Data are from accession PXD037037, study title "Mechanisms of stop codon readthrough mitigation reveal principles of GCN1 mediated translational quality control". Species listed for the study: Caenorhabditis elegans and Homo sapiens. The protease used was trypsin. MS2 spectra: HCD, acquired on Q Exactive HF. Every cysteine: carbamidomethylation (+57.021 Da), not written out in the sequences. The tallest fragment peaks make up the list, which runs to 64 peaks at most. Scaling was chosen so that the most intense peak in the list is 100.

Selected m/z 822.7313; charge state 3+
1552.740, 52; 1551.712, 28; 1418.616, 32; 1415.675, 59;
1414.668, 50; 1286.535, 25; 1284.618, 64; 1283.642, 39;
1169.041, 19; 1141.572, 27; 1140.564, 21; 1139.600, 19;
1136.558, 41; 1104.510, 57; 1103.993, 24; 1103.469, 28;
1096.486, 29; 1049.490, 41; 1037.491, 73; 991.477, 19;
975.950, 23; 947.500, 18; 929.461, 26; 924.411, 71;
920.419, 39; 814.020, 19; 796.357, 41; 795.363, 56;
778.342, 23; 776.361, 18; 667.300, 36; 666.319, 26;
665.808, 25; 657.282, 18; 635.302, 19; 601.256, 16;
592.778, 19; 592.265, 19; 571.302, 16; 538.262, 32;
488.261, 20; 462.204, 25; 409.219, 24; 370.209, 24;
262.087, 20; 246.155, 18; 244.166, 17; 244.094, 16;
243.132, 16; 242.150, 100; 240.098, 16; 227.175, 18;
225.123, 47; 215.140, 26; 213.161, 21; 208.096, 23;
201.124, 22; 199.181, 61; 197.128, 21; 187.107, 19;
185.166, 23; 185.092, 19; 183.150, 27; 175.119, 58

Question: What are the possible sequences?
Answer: LQQFFNHHMFVLEQEEYAR, very strong, 99%

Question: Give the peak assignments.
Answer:
242.150  b2
1037.491  y8
924.411  y7
1415.675  y11+i
175.119  y1
1104.510  y17-NH3²⁺
795.363  y6
1414.668  y11
225.123  b2-NH3
1136.558  y9
667.300  y5
538.262  y4
1551.712  y12
215.140  int(LE-CO)
665.808  b10²⁺
370.209  b3
409.219  y3
778.342  y6-NH3
185.166  int(VL-CO)
213.161  int(VL)
246.155  y2
776.361  y12²⁺
243.132  int(LE)

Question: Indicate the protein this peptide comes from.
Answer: Myosin-1 (myo-1, P02567, Caenorhabditis elegans), residues 484 to 502; it is shared, with other genes numbering 2.

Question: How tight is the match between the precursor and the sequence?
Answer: That is an error of +5.4 ppm, since the calculated m/z is 822.7268.

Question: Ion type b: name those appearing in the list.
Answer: b2, b3 and b10.